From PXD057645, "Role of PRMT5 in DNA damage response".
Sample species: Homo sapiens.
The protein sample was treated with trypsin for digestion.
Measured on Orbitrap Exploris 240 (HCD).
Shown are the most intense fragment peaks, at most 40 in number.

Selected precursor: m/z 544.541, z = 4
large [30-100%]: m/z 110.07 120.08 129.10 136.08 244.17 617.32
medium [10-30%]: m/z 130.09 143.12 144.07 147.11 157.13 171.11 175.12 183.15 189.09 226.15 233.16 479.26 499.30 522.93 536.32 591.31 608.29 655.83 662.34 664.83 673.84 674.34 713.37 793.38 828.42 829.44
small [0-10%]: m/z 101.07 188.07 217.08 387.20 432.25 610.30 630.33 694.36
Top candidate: DTPKYGLIYHASLVGQTSPK
Posterior probability: 0.90
Alternatives: -
Elemental formula: C99H155N25O30
Theoretical neutral mass: 2174.1372 Da
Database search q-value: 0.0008
Source protein: Nucleolar protein 58 (NOP58, Q9Y2X3)
Residues: 334-353
Organism: Homo sapiens
Peak identities:
imm(Q) 101.07
imm(H) 110.07
y1-H2O 129.10
y1-NH3 130.09
imm(Y) 136.08
y1 147.11
a2 189.09
b2 217.08
y2-H2O 226.15
y2 244.17
y4 432.25
y6 617.32
b11++ 630.33
b12-H2O++ 664.83
b12++ 673.84
b12++ iso1 674.34